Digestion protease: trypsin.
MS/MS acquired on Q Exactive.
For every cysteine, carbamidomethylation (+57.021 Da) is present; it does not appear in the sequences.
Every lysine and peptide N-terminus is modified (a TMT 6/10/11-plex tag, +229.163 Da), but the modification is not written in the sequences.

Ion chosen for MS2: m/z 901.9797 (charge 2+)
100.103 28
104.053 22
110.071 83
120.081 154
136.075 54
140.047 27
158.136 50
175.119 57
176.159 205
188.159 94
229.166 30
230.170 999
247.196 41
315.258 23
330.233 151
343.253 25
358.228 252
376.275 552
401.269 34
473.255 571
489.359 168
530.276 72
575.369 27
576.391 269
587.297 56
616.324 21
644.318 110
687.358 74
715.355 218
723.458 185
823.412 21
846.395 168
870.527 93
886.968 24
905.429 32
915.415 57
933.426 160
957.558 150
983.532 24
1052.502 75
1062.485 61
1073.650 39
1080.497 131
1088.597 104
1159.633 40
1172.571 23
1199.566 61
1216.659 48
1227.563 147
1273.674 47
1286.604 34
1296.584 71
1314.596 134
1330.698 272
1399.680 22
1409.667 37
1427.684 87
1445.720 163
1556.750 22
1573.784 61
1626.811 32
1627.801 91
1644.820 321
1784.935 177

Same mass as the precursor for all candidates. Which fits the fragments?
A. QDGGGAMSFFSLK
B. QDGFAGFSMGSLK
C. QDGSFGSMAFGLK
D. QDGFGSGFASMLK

Candidate A. Matched b and y fragment ions: 24 for A, 12 for B, 10 for C and 10 for D.

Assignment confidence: firm, 99%
Annotation: 104.053 immonium M | 120.081 immonium F | 230.170 tag ion | 330.233 a(1) | 358.228 b(1) | 376.275 y(1) | 473.255 b(2) | 489.359 y(2) | 530.276 b(3) | 576.391 y(3) | 587.297 b(4) | 616.324 a(5) | 644.318 b(5) | 687.358 a(6) | 715.355 b(6) | 723.458 y(4) | 846.395 b(7) | 870.527 y(5) | 905.429 a(8) | 915.415 b(8)-H2O | 933.426 b(8) | 957.558 y(6) | 1052.502 a(9) | 1062.485 b(9)-H2O | 1080.497 b(9) | 1088.597 y(7) | 1159.633 y(8) | 1199.566 a(10) | 1216.659 y(9) | 1227.563 b(10) | 1273.674 y(10) | 1286.604 a(11) | 1296.584 b(11)-H2O | 1314.596 b(11) | 1330.698 y(11) | 1399.680 a(12) | 1409.667 b(12)-H2O | 1427.684 b(12) | 1445.720 y(12)